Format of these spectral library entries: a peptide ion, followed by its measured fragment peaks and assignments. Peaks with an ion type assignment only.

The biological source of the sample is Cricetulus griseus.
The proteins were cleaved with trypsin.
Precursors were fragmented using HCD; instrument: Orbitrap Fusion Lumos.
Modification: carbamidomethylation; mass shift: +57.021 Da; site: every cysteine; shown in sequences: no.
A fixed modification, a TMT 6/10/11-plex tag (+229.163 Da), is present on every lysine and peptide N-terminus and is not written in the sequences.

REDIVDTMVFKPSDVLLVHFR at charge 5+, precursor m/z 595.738
{120.081, 175} = imm(F)
{175.119, 179} = y1
{230.127, 228} = y3^2+
{230.170, 562} = tag ion
{237.135, 87} = VH internal
{279.661, 74} = y4^2+
{282.109, 107} = PSD-H2O internal
{285.135, 79} = HF internal
{300.119, 284} = PSD internal
{315.675, 572} = b3^2+
{322.188, 194} = y2
{372.217, 76} = b4^2+
{399.188, 72} = PSDV internal
{421.751, 112} = b5^2+
{442.220, 158} = y3-NH3
{459.247, 619} = y3
{479.264, 1000} = b6^2+
{505.335, 248} = FK internal
{520.783, 237} = b7-H2O^2+
{529.789, 680} = b7^2+
{558.316, 713} = y4
{586.303, 171} = b8-H2O^2+
{598.340, 895} = b11^3+
{604.403, 172} = VFK internal
{644.843, 432} = b9^2+
{657.378, 180} = KPSD internal
{671.399, 808} = y5
{698.044, 754} = b14^3+
{718.377, 141} = b10^2+
{731.067, 142} = b15^3+
{770.465, 86} = y11^2+
{784.483, 341} = y6
{843.999, 112} = y12^2+
{883.553, 90} = y7
{897.006, 296} = b11^2+
{957.523, 202} = b6
{1046.562, 363} = b14^2+
{1058.569, 127} = b7
{1096.096, 93} = b15^2+
{1182.663, 219} = y10
{1189.608, 142} = b8
Estimated probability: 99%